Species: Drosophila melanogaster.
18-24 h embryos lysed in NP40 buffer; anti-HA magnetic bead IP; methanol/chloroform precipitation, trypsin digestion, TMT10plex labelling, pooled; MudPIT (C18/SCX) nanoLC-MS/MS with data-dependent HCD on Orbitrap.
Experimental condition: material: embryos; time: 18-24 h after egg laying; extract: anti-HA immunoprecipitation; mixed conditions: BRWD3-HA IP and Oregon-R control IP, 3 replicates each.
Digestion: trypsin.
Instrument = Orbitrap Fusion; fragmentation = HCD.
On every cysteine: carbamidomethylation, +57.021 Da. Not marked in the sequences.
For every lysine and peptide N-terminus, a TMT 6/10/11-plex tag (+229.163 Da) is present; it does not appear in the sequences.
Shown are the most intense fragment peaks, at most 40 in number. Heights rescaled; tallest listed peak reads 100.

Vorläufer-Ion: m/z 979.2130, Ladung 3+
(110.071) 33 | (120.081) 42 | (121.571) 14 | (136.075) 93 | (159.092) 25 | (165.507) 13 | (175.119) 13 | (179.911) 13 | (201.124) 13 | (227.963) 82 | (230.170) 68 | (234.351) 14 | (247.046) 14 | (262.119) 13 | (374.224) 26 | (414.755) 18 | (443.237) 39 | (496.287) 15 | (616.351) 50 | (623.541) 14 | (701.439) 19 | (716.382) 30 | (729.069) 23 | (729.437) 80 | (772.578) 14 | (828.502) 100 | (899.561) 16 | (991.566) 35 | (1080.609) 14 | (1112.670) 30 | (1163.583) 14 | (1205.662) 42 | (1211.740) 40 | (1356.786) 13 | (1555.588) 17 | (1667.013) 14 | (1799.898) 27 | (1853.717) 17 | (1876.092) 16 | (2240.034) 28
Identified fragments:
828.502	b6
136.075	immonium Y
729.437	b5
230.170	tag ion
616.351	b4
1205.662	b9
1211.740	y9
443.237	y4
991.566	b7
1112.670	y8
374.224	b2
701.439	a5
899.561	y6
201.124	int SL
175.119	y1
Likeliest peptide: GSLEIVYVDYENIVNVVKPGNR
Estimated confidence: very high, 99%
Mods: only the fixed ones
Formula: C127[13C]8H217N31[15N]2O39
Theoretical neutral mass: 2934.6221 Da
Explained intensity: 55%
Bond coverage: 11 of 21
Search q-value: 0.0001
Source protein: Pyruvate kinase (Pyk, O62619)
Measured neutral mass: 2934.617 Da